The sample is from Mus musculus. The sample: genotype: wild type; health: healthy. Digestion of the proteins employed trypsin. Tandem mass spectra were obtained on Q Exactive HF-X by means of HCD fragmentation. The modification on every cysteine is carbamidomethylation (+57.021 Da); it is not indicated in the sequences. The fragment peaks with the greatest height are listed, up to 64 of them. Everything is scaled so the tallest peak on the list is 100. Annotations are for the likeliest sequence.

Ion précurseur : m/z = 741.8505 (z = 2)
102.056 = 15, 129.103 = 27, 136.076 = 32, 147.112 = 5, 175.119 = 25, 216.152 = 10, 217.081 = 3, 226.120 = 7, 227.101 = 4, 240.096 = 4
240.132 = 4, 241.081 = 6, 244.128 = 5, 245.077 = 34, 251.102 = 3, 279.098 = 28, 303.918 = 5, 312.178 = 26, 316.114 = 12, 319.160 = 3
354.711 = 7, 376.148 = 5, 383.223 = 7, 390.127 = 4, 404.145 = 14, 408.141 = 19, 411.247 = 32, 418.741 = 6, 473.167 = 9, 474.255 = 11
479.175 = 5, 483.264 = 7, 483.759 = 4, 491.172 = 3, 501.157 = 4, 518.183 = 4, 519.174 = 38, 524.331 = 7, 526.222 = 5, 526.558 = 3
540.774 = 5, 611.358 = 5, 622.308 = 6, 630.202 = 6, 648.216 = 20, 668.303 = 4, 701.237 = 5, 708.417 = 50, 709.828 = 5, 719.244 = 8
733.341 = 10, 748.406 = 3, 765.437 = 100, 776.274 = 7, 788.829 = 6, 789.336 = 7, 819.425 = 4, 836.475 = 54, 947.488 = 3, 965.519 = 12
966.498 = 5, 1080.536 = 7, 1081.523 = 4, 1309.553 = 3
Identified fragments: y1 +R 175.12, y2 +H 312.18, y3 +V 411.25, y4 +I 524.33, y5 +S 611.36, y6 +P 708.42, y6++ 354.71, y7 +G 765.44, y7++ 383.22, y8 +A 836.48, y8++ 418.74, y9 +E 965.52, y9++ 483.26, y10 +D 1080.54, y10++ 540.77, y11++ +Y 622.31, b2 +QE[Dehydrated] 240.10, y7-NH3 748.41, y9-H2O++ 474.26, b4-NH3 501.16, b5-NH3 630.20, b6-NH3 701.24, p-NH3++ 733.34, DE-CO internal 217.08, AGP internal 226.12, DE internal 245.08, YD-CO internal 251.10, YD internal 279.10, DEA internal 316.11, E[Dehydrated]YD internal 390.13, YDE internal 408.14, YDEA internal 479.18, E[Dehydrated]YDE internal 519.17, Imm-E 102.06, Imm-Y 136.08
Ranked matches:
  QE[Dehydrated]YDEAGPSIVHR | 85%
Modified residues: dehydration on E2
Chemical formula: C64H95N19O22
Mass error: -2.3 ppm
Matched intensity: 76%
Bonds covered: 11 of 12
Order not fixed by the main ion series: Q1-E2